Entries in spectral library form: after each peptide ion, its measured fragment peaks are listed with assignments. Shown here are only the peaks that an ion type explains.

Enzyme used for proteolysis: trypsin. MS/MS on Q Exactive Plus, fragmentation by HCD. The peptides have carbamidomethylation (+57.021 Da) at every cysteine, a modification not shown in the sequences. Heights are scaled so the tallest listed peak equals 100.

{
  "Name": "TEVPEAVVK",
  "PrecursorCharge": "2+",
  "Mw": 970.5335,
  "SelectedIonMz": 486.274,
  "productMz": [70.066,72.081,74.061,84.045,84.081,101.107,102.055,129.102,130.086,143.118,147.113,171.112,197.128,199.106,203.102,213.086,227.102,231.097,246.181,298.139,321.694,330.164,345.250,397.208,416.286,496.276,545.333,642.381,741.449],
  "rel": [32,55,17,13,37,3,13,48,20,8,33,4,3,3,56,4,9,100,6,20,9,3,3,28,8,14,3,45,12],
  "ann": ["imm(P)","imm(V)","a1","imm(E-H2O)","imm(K-NH3)","imm(K)","imm(E)","y1-H2O","y1-NH3","internal AV-CO","y1","internal AV","internal VP","internal PE-CO","a2","b2-H2O","internal PE","b2","y2","internal PEA","y6++","b3","y3","internal VPEA","y4","internal PEAVV","y5","y6","y7"]
}
Certainty: confident

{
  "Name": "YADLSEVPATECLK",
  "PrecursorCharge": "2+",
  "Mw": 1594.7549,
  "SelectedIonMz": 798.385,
  "productMz": [129.102,130.086,136.075,147.112,169.096,173.127,183.111,201.122,207.112,217.081,229.117,235.107,260.194,270.142,298.138,300.154,312.153,316.149,330.165,350.133,399.184,420.226,435.223,445.192,463.216,532.238,549.269,559.215,650.314,661.274,672.301,679.289,721.352,800.392,801.383,818.403,917.471,1028.500,1046.515,1115.534,1133.545,1246.633,1361.652],
  "rel": [14,5,39,10,2,3,2,11,18,5,5,17,3,3,5,3,3,7,3,50,4,11,7,3,4,4,6,6,8,3,6,3,4,4,2,100,20,3,11,3,30,5,6],
  "ann": ["y1-H2O","y1-NH3","imm(Y)","y1","internal PA","internal LS-CO","internal LS-H2O","internal LS","a2","internal SE","internal DL","b2","y2","internal PAT","internal DLS-H2O","internal ADL","internal LSE-H2O","internal DLS","internal LSE","b3","internal PATE","y3","a4","internal DLSE","b4","b5-H2O","y4","internal PATEC","y5","b6-H2O","internal PATECL","b6","y6","y7-H2O","y7-NH3","y7","y8","y9-H2O","y9","y10-H2O","y10","y11","y12"]
}
Certainty: confident

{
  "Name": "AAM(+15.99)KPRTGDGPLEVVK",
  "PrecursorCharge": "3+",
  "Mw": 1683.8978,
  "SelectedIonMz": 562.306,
  "productMz": [129.102,130.086,143.081,147.113,173.128,246.180,345.248,472.733,527.254,540.973,634.352,653.354,670.833,720.366,741.449,772.415],
  "rel": [100,36,18,62,22,27,6,14,17,16,33,11,20,7,25,7],
  "ann": ["y1-H2O","y1-NH3","b2","y1","y3++","y2","y3","b9++","internal PRTGD","p-CH4SO+++","y12++","b6-H2O","b13++","b14++","y7","b7"]
}
Certainty: confident

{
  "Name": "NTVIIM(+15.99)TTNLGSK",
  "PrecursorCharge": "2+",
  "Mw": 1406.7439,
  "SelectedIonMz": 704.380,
  "productMz": [129.102,130.086,147.112,188.102,198.086,216.097,234.145,287.170,291.166,297.155,298.139,310.174,315.165,404.249,428.249,518.290,619.342,720.387,867.420,916.506,980.504,1029.593,1093.587],
  "rel": [100,35,72,23,38,75,13,18,16,47,12,37,57,15,17,15,18,35,41,46,56,33,43],
  "ann": ["y1-H2O","y1-NH3","y1","a2","b2-H2O","b2","y2","a3","y3","b3-H2O","b3-NH3","y6++","b3","y4","b4","y5","y6","y7","y8","y9-CH4SO","y9","y10-CH4SO","y10"]
}
Certainty: confident